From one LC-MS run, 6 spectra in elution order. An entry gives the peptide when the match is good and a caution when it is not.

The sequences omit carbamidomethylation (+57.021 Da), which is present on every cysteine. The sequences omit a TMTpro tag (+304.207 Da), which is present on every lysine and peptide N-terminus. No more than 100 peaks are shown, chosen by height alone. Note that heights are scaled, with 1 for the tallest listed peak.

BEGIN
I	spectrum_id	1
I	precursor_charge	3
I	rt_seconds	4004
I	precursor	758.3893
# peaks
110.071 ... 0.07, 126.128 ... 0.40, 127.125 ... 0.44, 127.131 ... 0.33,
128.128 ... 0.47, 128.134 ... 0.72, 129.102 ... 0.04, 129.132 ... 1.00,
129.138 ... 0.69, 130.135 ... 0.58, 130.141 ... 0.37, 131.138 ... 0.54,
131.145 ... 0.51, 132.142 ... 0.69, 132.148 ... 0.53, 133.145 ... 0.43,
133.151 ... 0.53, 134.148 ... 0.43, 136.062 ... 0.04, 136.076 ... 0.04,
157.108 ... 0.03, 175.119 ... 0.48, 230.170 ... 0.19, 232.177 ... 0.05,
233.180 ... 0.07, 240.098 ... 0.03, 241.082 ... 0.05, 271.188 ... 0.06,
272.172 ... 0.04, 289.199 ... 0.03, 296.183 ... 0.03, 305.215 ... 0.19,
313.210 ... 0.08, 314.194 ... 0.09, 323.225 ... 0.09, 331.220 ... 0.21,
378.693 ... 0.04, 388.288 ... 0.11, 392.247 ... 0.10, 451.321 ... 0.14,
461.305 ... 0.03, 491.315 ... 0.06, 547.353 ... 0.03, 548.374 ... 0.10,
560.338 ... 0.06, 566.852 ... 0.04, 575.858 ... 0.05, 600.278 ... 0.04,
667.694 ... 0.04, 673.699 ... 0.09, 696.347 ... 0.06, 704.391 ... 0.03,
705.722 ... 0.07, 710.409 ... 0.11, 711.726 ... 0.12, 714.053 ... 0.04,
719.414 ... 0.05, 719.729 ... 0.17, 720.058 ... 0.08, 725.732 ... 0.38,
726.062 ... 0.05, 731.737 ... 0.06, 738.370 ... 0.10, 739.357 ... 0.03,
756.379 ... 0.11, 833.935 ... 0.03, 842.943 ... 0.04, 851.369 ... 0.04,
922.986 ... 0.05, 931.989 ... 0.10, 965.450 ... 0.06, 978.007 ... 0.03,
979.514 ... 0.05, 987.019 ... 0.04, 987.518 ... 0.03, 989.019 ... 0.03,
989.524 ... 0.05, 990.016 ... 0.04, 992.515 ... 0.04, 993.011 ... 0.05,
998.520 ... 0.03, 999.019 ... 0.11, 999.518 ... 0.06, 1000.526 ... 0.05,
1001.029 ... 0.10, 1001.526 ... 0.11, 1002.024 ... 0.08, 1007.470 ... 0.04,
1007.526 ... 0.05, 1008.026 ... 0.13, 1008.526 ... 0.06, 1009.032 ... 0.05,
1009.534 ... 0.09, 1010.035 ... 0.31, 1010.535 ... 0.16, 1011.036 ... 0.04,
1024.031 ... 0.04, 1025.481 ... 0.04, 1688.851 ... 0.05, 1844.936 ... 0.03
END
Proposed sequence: SVSGKT[Phospho]PGDFYDRR
Estimated confidence: 0.98
Precursor error: -1.7 ppm; Bonds covered: 6 of 13; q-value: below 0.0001
Annotated peaks: 126.128 (reporter ion), 127.125 (reporter ion), 127.131 (reporter ion), 128.128 (reporter ion), 128.134 (reporter ion), 129.132 (reporter ion), 129.138 (reporter ion), 130.135 (reporter ion), 130.141 (reporter ion), 131.138 (reporter ion), 131.145 (reporter ion), 132.142 (reporter ion), 132.148 (reporter ion), 133.145 (reporter ion), 133.151 (reporter ion), 134.148 (reporter ion), 136.076 (imm. Y), 157.108 (y1-H2O+), 175.119 (y1+), 305.215 (whole tag), 313.210 (y2-H2O+), 314.194 (y2-NH3+), 331.220 (y2+), 378.693 (y5++), 392.247 (b1+), 491.315 (b2+), 560.338 (b3-H2O+), 575.858 (b6-H3PO4++), 710.409 (b9-H3PO4++), 725.732 (parent-H3PO4+++), 726.062 (parent-H3PO4+++ M+1), 738.370 (y5-H2O+), 739.357 (y5-NH3+), 756.379 (y5+), 842.943 (y12-H3PO4++), 922.986 (b12-H3PO4++), 1007.470 (y8-H2O+), 1025.481 (y8+)

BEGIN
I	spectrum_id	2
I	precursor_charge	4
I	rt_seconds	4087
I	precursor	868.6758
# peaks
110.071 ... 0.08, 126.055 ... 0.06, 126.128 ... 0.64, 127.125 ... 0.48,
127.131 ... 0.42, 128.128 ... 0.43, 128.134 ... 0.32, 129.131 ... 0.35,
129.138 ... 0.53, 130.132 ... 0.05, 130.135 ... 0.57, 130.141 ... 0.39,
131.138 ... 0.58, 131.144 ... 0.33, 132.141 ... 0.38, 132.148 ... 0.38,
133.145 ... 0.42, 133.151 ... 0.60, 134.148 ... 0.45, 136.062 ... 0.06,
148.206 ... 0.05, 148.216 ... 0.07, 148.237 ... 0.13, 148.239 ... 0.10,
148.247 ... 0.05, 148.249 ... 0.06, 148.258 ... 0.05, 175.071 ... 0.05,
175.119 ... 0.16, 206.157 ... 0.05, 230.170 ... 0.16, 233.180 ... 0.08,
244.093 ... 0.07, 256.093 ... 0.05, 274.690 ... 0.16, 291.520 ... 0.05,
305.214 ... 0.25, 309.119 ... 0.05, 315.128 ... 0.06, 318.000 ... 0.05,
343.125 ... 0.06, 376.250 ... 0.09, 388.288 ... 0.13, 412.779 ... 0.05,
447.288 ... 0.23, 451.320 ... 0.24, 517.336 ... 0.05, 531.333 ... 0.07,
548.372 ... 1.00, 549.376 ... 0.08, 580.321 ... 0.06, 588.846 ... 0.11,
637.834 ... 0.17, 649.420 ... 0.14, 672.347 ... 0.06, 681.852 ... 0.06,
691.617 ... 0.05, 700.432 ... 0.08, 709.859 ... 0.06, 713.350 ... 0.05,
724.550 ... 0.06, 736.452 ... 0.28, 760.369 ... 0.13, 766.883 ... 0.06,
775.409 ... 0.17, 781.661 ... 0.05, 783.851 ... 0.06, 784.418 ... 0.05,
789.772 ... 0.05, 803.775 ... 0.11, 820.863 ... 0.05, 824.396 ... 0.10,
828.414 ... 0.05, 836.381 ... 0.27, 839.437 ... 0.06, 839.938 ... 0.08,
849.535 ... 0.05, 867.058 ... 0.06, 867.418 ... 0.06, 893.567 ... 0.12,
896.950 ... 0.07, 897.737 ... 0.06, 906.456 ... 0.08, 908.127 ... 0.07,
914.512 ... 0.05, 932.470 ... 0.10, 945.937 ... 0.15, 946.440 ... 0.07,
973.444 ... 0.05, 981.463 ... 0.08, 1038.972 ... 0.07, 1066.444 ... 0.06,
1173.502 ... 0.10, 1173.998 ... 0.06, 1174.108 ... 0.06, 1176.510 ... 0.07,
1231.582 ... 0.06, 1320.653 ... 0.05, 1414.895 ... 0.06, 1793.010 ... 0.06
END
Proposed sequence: SKS[Phospho]PADSGNDQDANGTSSSQLSTPK
Estimated confidence: 0.85
Precursor error: -7.0 ppm; Bonds covered: 13 of 24; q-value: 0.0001
Annotated peaks: 126.128 (reporter ion), 127.125 (reporter ion), 127.131 (reporter ion), 128.128 (reporter ion), 128.134 (reporter ion), 129.131 (reporter ion), 129.138 (reporter ion), 130.132 (reporter ion), 130.135 (reporter ion), 130.141 (reporter ion), 131.138 (reporter ion), 131.144 (reporter ion), 132.141 (reporter ion), 132.148 (reporter ion), 133.145 (reporter ion), 133.151 (reporter ion), 134.148 (reporter ion), 175.071 (int. SS), 244.093 (int. DQ), 274.690 (y2++), 305.214 (whole tag), 315.128 (int. QDA), 412.779 (b2++), 447.288 (b3-H3PO4++), 451.320 (y1+), 531.333 (b5-H3PO4++), 548.372 (y2+), 549.376 (y2+ M+1), 580.321 (b5++), 588.846 (b6-H3PO4++), 637.834 (b6++), 649.420 (y3+), 672.347 (b7-H2O++), 709.859 (b8++), 736.452 (y4+), 766.883 (b9++), 775.409 (b10-H3PO4++), 824.396 (b10++), 839.437 (b11-H3PO4++), 839.938 (y14-H2O++), 849.535 (y5+), 893.567 (b3-H3PO4+), 896.950 (b12-H3PO4++), 932.470 (b13-H3PO4++), 945.937 (b12++), 946.440 (b12++ M+1), 981.463 (b13++)

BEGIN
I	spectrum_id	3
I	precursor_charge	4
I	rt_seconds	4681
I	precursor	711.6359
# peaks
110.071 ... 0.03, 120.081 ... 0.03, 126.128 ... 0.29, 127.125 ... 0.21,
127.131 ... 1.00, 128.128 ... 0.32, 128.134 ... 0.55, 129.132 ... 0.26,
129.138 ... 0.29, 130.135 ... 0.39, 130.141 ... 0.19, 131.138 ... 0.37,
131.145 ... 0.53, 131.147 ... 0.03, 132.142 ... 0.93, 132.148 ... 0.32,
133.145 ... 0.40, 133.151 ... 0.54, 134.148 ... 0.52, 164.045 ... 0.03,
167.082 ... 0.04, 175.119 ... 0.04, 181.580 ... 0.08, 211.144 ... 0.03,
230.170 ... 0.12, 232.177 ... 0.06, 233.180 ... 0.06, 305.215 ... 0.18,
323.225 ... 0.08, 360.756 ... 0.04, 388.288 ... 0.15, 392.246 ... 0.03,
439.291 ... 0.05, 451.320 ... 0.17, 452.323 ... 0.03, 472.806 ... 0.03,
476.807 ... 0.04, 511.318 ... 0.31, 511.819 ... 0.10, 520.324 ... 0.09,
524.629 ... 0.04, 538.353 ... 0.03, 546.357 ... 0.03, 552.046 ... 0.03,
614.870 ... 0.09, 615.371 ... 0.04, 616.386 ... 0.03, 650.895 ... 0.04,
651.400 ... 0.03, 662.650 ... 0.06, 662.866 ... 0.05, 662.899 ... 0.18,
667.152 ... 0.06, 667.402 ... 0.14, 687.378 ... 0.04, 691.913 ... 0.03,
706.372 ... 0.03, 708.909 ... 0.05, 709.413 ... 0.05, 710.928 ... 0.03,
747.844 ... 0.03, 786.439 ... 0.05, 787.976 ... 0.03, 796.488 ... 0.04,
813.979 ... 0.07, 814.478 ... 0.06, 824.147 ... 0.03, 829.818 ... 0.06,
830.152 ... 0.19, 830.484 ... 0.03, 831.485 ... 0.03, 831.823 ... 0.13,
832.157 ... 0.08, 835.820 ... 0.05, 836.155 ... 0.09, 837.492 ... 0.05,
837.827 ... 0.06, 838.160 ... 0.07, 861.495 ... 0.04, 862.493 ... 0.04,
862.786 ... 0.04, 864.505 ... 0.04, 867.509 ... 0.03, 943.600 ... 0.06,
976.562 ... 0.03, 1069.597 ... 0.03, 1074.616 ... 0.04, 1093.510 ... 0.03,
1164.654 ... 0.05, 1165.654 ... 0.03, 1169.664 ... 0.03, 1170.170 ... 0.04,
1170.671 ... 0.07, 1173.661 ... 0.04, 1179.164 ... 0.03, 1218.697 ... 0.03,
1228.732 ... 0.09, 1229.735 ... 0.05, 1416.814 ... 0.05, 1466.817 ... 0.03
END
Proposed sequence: SKQS[Phospho]PISTPTSPGS[Phospho]LRK
Estimated confidence: 0.98
Precursor error: -1.1 ppm; Bonds covered: 4 of 16
Annotated peaks: 126.128 (reporter ion), 127.125 (reporter ion), 127.131 (reporter ion), 128.128 (reporter ion), 128.134 (reporter ion), 129.132 (reporter ion), 129.138 (reporter ion), 130.135 (reporter ion), 130.141 (reporter ion), 131.138 (reporter ion), 131.145 (reporter ion), 131.147 (reporter ion), 132.142 (reporter ion), 132.148 (reporter ion), 133.145 (reporter ion), 133.151 (reporter ion), 134.148 (reporter ion), 305.215 (whole tag), 360.756 (y3++), 392.246 (b1+), 451.320 (y1+), 452.323 (y1+ M+1), 476.807 (b3++), 511.318 (b4-H3PO4++), 511.819 (b4-H3PO4++ M+1), 614.870 (y9-H3PO4++), 615.371 (y9-H3PO4++ M+1), 616.386 (b6-H3PO4++), 708.909 (y11-H3PO4++), 709.413 (y11-H3PO4++ M+1), 813.979 (y13-H3PO4++), 814.478 (y13-H3PO4++ M+1), 943.600 (y6-H3PO4+), 1228.732 (y9-H3PO4+), 1229.735 (y9-H3PO4+ M+1), 1416.814 (y11-H3PO4+)

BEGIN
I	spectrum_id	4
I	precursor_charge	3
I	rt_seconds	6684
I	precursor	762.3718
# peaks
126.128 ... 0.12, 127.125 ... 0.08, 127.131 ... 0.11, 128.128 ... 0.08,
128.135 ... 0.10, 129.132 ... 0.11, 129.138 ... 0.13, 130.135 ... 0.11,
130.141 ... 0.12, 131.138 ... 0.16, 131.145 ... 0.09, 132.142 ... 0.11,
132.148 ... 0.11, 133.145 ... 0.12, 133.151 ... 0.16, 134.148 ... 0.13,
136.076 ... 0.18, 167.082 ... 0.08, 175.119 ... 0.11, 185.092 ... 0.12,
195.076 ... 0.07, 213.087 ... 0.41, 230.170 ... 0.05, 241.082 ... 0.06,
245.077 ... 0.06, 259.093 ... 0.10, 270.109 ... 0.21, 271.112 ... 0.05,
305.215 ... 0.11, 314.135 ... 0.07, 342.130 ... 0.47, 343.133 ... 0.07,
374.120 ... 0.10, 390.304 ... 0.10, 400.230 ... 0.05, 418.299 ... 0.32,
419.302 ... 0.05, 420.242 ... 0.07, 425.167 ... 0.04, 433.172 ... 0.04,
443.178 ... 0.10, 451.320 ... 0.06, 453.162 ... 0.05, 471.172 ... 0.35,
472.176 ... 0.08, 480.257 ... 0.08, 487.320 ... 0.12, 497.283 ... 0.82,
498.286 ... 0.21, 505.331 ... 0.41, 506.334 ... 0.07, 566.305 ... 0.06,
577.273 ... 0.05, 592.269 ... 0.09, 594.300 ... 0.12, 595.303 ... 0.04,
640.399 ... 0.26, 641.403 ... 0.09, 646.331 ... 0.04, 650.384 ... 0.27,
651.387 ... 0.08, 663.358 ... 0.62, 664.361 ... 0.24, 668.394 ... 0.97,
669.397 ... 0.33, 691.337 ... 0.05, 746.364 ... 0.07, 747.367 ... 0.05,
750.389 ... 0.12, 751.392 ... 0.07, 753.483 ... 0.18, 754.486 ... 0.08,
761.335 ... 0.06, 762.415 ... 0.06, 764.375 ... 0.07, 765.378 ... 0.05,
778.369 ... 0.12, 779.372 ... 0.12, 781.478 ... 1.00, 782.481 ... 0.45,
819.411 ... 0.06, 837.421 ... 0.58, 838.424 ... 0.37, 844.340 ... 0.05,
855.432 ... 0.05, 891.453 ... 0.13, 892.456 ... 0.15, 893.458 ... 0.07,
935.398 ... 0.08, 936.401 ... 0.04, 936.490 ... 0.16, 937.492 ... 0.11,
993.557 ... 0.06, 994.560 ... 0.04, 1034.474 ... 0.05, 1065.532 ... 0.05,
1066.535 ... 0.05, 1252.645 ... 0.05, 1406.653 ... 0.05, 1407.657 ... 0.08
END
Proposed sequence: ISYIPDEEVSSPS[Phospho]PPQR
Estimated confidence: 0.98
Precursor error: -0.6 ppm; Bonds covered: 10 of 16
Annotated peaks: 126.128 (reporter ion), 127.125 (reporter ion), 127.131 (reporter ion), 128.128 (reporter ion), 128.135 (reporter ion), 129.132 (reporter ion), 129.138 (reporter ion), 130.135 (reporter ion), 130.141 (reporter ion), 131.138 (reporter ion), 131.145 (reporter ion), 132.142 (reporter ion), 132.148 (reporter ion), 133.145 (reporter ion), 133.151 (reporter ion), 134.148 (reporter ion), 136.076 (imm. Y), 167.082 (int. SP-H2O), 175.119 (y1+), 185.092 (int. SP), 213.087 (int. PD), 241.082 (int. EE-H2O), 245.077 (int. DE), 259.093 (int. EE), 305.215 (whole tag), 342.130 (int. PDE), 343.133 (int. PDE M+1), 374.120 (int. DEE), 390.304 (a1+), 400.230 (y3+), 418.299 (b1+), 419.302 (b1+ M+1), 471.172 (int. PDEE), 472.176 (int. PDEE M+1), 480.257 (y4-NH3+), 487.320 (b2-H2O+), 497.283 (y4+), 498.286 (y4+ M+1), 505.331 (b2+), 506.334 (b2+ M+1), 566.305 (y5-H3PO4+), 640.399 (a3+), 641.403 (a3+ M+1), 650.384 (b3-H2O+), 651.387 (b3-H2O+ M+1), 663.358 (y6-H3PO4+), 664.361 (y6-H3PO4+ M+1), 668.394 (b3+), 669.397 (b3+ M+1), 750.389 (y7-H3PO4+), 751.392 (y7-H3PO4+ M+1), 753.483 (a4+), 754.486 (a4+ M+1), 781.478 (b4+), 782.481 (b4+ M+1), 837.421 (y8-H3PO4+), 838.424 (y8-H3PO4+ M+1), 935.398 (y8+), 936.401 (y8+ M+1), 936.490 (y9-H3PO4+), 937.492 (y9-H3PO4+ M+1), 993.557 (b6+), 994.560 (b6+ M+1), 1034.474 (y9+), 1065.532 (y10-H3PO4+), 1066.535 (y10-H3PO4+ M+1), 1406.653 (y13-H3PO4+), 1407.657 (y13-H3PO4+ M+1)

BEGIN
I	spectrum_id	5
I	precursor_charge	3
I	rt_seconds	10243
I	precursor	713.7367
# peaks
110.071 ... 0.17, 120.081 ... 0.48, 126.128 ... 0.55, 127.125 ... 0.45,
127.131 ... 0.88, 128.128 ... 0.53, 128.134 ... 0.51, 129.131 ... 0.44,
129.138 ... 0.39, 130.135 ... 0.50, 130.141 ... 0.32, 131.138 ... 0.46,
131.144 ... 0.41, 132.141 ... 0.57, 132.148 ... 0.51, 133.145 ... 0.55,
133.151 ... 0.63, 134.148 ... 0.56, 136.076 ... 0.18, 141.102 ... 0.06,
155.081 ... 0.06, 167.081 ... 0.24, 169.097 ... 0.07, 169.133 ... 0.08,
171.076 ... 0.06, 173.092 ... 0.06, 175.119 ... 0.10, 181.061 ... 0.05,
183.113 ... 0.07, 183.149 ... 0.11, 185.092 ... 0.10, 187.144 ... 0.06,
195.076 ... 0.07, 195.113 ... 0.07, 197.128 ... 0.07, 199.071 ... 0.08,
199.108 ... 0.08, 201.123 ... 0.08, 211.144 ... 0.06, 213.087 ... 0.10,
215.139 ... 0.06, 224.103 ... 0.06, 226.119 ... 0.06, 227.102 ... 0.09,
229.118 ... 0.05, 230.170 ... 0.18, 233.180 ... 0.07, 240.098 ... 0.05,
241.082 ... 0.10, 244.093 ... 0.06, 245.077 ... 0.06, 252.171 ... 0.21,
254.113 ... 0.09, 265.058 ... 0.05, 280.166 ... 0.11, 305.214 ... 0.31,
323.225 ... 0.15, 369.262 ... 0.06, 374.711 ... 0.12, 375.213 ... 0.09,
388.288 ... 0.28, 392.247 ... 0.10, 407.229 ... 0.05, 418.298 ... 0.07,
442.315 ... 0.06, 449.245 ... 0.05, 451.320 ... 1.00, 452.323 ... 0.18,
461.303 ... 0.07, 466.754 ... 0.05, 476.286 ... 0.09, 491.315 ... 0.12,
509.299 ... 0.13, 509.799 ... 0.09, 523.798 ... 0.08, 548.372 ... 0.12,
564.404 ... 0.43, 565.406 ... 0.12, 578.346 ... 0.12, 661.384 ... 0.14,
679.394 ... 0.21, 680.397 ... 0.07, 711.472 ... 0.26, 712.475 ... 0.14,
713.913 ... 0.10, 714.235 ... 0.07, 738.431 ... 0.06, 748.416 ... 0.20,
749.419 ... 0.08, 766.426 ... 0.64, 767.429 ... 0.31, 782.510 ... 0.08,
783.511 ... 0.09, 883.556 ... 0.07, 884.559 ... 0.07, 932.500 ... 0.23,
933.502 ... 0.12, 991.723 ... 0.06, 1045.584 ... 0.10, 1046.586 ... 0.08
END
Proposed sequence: SVSTSPS[Phospho]ILTAFLK
Estimated confidence: 0.95
Precursor error: -0.1 ppm; Bonds covered: 10 of 13; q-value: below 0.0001
Annotated peaks: 120.081 (imm. F), 126.128 (reporter ion), 127.125 (reporter ion), 127.131 (reporter ion), 128.128 (reporter ion), 128.134 (reporter ion), 129.131 (reporter ion), 129.138 (reporter ion), 130.135 (reporter ion), 130.141 (reporter ion), 131.138 (reporter ion), 131.144 (reporter ion), 132.141 (reporter ion), 132.148 (reporter ion), 133.145 (reporter ion), 133.151 (reporter ion), 134.148 (reporter ion), 305.214 (whole tag), 392.247 (b1+), 451.320 (y1+), 452.323 (y1+ M+1), 491.315 (b2+), 564.404 (y2+), 565.406 (y2+ M+1), 578.346 (b3+), 661.384 (b4-H2O+), 679.394 (b4+), 680.397 (b4+ M+1), 711.472 (y3+), 712.475 (y3+ M+1), 738.431 (a5+), 748.416 (b5-H2O+), 749.419 (b5-H2O+ M+1), 766.426 (b5+), 767.429 (b5+ M+1), 782.510 (y4+), 883.556 (y5+), 884.559 (y5+ M+1), 932.500 (b7-H3PO4+), 933.502 (b7-H3PO4+ M+1), 1045.584 (b8-H3PO4+), 1046.586 (b8-H3PO4+ M+1)

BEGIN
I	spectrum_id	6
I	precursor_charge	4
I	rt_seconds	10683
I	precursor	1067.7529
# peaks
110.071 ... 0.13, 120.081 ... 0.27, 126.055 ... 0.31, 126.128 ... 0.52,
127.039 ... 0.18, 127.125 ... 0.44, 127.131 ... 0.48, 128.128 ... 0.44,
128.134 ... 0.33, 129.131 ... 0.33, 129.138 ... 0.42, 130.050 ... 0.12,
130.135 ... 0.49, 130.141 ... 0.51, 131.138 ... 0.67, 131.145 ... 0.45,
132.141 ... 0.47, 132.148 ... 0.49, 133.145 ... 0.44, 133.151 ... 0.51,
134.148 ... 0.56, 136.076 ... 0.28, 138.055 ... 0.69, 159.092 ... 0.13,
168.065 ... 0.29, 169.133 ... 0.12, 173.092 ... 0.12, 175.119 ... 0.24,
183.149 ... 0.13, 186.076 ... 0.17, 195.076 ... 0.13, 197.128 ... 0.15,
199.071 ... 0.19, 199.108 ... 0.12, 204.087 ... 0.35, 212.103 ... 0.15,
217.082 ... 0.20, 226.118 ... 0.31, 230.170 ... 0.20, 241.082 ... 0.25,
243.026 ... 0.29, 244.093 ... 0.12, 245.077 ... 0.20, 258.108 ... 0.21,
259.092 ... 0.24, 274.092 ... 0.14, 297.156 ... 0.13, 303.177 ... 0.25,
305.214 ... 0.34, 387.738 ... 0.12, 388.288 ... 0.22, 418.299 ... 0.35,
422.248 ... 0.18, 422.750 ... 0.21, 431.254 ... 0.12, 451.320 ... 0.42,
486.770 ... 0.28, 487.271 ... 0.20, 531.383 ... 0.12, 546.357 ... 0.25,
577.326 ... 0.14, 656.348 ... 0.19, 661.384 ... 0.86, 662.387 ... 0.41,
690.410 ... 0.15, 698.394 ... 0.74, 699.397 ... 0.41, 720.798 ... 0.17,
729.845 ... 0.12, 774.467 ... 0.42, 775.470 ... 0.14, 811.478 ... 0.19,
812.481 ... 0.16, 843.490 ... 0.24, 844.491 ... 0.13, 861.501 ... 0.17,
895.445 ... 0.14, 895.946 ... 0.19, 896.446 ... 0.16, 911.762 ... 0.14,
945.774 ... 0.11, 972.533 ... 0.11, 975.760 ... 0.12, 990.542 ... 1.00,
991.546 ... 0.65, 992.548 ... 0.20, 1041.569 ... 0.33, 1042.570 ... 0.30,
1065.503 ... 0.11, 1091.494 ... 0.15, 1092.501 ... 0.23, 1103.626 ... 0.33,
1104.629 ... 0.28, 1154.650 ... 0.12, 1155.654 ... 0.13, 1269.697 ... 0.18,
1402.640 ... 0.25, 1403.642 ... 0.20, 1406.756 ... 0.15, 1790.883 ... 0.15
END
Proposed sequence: LQDISELLAT[Phospho]GAGLS[Phospho]ESEAEPDGDHNITELPQAVAGR
Estimated confidence: 0.35
Other candidates: LQDISELLAT[Phospho]GAGLSES[Phospho]EAEPDGDHNITELPQAVAGR, probability 0.35; LQDISELLATGAGLS[Phospho]ES[Phospho]EAEPDGDHNITELPQAVAGR, probability 0.30
Annotated peaks (top candidate): 110.071 (imm. H), 126.128 (reporter ion), 127.125 (reporter ion), 127.131 (reporter ion), 128.128 (reporter ion), 128.134 (reporter ion), 129.131 (reporter ion), 129.138 (reporter ion), 130.135 (reporter ion), 130.141 (reporter ion), 131.138 (reporter ion), 131.145 (reporter ion), 132.141 (reporter ion), 132.148 (reporter ion), 133.145 (reporter ion), 133.151 (reporter ion), 134.148 (reporter ion), 175.119 (y1+), 297.156 (int. PQA), 303.177 (y3+), 305.214 (whole tag), 418.299 (b1+), 546.357 (b2+), 661.384 (b3+), 662.387 (b3+ M+1), 698.394 (y7+), 699.397 (y7+ M+1), 774.467 (b4+), 775.470 (b4+ M+1), 811.478 (y8+), 812.481 (y8+ M+1), 843.490 (b5-H2O+), 844.491 (b5-H2O+ M+1), 861.501 (b5+), 895.445 (y17++), 895.946 (y17++ M+1), 896.446 (y17++ M+2), 972.533 (b6-H2O+), 990.542 (b6+), 991.546 (b6+ M+1), 992.548 (b6+ M+2), 1041.569 (y10+), 1042.570 (y10+ M+1), 1103.626 (b7+), 1104.629 (b7+ M+1), 1154.650 (y11+), 1155.654 (y11+ M+1)

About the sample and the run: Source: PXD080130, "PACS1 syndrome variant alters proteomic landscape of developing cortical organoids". Biological source: Homo sapiens. The protease here was trypsin. Instrument used: Orbitrap Fusion Lumos. Fragmentation used: HCD.